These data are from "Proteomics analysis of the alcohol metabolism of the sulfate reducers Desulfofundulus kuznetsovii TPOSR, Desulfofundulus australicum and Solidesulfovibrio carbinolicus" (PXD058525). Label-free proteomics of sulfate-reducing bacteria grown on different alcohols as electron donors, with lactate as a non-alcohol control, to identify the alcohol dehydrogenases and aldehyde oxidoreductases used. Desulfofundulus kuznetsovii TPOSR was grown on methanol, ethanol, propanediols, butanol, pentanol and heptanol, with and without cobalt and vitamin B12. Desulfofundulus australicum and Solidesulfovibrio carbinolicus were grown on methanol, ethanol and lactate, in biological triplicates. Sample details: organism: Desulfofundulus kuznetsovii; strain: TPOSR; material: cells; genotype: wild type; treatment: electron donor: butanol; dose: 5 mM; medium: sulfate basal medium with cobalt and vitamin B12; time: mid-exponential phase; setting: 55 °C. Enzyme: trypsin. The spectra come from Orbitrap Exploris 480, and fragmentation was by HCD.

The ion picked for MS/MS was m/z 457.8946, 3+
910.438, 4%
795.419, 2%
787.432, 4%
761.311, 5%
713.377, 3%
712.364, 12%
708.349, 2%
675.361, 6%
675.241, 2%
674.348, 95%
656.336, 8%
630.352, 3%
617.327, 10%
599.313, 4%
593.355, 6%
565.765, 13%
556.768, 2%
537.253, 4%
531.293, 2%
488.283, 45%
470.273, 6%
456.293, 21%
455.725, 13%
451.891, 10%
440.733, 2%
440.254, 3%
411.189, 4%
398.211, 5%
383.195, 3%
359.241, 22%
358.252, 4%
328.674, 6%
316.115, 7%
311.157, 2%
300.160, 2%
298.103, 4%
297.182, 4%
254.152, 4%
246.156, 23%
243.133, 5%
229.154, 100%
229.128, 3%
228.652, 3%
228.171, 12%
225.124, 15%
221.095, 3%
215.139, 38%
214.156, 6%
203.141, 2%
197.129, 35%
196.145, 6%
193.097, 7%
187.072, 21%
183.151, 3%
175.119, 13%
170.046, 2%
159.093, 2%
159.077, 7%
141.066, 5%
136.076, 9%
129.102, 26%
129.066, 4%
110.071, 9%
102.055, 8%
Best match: QIGYDSDHPLAR
Match confidence: 0.99
Modifications: none; Monoisotopic mass: 1370.6579 Da; Mass error: +3.0 ppm; Intensity explained: 27%; Backbone bonds with an ion: 9 of 11; Cleavage: one end was not made by the enzyme; Residues the ladder does not order: Q1-I2, S6-D7
Peak annotations: 175.119 y1, 246.156 y2, 359.241 y3, 456.293 y4, 228.652 y4++, 593.355 y5, 297.182 y5++, 795.419 y7, 398.211 y7++, 910.438 y8, 455.725 y8++, 537.253 y9++, 565.765 y10++, 229.128 y2-NH3, 556.768 y10-H2O++, 225.124 b2-NH3, 761.311 b7-H2O, 214.156 a2, 451.891 prec-H2O+++, 110.071 imm(H), 136.076 imm(Y)